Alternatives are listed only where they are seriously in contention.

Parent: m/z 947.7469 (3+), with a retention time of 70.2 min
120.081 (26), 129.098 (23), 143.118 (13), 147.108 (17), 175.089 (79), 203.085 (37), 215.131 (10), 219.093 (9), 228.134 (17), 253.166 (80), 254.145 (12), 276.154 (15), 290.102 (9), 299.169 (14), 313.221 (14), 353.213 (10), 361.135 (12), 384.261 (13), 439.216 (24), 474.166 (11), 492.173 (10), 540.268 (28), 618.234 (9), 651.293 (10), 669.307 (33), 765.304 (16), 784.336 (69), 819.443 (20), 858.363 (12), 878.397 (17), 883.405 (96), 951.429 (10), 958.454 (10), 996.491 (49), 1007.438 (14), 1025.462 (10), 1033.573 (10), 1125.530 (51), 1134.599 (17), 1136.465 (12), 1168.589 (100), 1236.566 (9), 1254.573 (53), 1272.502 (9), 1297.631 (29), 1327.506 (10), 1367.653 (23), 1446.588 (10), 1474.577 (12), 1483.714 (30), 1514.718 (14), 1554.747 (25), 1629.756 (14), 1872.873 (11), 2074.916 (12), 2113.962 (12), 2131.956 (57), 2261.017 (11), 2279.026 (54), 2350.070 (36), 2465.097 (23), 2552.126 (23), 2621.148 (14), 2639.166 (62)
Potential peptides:
1) AMSSDAFGSDDKDFLEEIVDETYEK (prob. 99%)
Formula: C122H181N27O49S
Error: -1.2 ppm
Cleavages seen: 20 of 24
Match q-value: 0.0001
Measured neutral mass: 2840.219 Da
Order taken from the database: A1-M2, S9-D10, D11-K12, E24-K25
Peak assignments: 120.081 imm F, 175.089 a2, 203.085 b2, 276.154 y2, 361.135 internal-SSDA, 439.216 y3, 474.166 b5-H2O, 492.173 b5, 540.268 y4, 651.293 y5-H2O, 669.307 y5, 784.336 y6, 883.405 y7, 996.491 y8, 1125.530 y9, 1236.566 y10-H2O, 1254.573 y10, 1327.506 b13, 1367.653 y11, 1446.588 a14, 1474.577 b14, 1514.718 y12, 1629.756 y13, 1872.873 y15, 2074.916 y17, 2113.962 y18-H2O, 2131.956 y18, 2261.017 y19-H2O, 2279.026 y19, 2350.070 y20, 2465.097 y21, 2552.126 y22, 2621.148 y23-H2O, 2639.166 y23
Probably mixed in: GLGIAWEPLTFEEYAAK (2+, m/z 947.98): 228.134 b3, 958.454 y8, 1168.589 y10, 1297.631 y11, 1483.714 y12, 1554.747 y13

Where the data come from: The peptides come from proteins digested with trypsin.